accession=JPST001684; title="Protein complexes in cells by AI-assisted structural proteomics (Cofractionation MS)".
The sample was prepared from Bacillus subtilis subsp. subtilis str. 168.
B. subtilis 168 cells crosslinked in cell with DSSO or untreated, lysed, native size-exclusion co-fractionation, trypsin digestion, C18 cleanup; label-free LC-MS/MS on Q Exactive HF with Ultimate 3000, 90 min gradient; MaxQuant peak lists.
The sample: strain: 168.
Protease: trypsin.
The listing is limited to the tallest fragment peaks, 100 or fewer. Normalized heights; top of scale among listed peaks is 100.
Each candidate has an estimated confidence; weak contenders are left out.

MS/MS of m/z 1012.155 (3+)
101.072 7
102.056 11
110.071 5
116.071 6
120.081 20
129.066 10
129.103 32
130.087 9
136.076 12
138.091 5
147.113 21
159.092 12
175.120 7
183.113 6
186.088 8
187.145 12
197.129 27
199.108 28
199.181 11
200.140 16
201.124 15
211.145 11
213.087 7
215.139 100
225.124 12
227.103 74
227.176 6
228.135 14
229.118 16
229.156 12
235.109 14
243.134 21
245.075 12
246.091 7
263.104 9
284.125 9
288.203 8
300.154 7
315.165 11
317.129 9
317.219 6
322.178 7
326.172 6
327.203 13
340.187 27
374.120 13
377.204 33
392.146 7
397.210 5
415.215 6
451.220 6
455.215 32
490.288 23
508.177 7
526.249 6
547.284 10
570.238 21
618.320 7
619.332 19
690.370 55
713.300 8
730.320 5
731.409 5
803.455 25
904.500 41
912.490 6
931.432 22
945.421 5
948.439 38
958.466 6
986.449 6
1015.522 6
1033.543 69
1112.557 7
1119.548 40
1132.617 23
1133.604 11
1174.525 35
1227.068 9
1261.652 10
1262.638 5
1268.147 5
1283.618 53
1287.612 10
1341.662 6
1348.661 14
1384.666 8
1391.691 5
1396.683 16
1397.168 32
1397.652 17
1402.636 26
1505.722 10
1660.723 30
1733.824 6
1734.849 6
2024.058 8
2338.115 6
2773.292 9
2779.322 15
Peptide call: unknown
Observed mass: 3033.443 Da